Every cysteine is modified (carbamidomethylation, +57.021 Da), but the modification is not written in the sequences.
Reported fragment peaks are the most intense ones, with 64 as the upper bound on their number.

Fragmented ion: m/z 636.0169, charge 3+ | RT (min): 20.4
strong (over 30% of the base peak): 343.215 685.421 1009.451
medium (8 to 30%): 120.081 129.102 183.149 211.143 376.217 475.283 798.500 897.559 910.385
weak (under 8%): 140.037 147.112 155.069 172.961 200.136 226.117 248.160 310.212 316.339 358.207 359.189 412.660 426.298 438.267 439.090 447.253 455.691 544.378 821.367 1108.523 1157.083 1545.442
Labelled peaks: 120.081 -> F immonium, 129.102 -> y1-H2O, 147.112 -> y1, 183.149 -> internal LP-CO, 211.143 -> internal LP, 226.117 -> b2-H2O, 248.160 -> y2, 310.212 -> internal VLP, 343.215 -> y6^2, 358.207 -> y3-H2O, 359.189 -> y3-NH3, 376.217 -> y3, 438.267 -> internal PLVQ, 455.691 -> b7^2, 475.283 -> y4, 685.421 -> y6, 798.500 -> y7, 897.559 -> y8, 910.385 -> b7, 1009.451 -> b8, 1108.523 -> b9
Candidates:
1) DKEFFDQVVLPLVQTK: very high
Molecular formula: C89H140N20O26; Mass error: +2.2 ppm; Share of listed intensity explained: 87%; Backbone bonds with an ion: 8 of 15; Protein match: Actin-binding protein F (abpF, Q54ET6); Location: 1284-1299; Organism: Dictyostelium discoideum; Residues whose order the peaks leave open: D1-Q7, P11-L12

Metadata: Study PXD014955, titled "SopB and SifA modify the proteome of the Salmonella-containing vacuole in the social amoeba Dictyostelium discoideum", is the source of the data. Species listed for the study: Dictyostelium discoideum and Salmonella enterica subsp. enterica serovar Typhimurium str. 14028S. Recorded for this sample: fraction: gel slice 1. Proteolytic enzyme: trypsin. Setup: Q Exactive, HCD.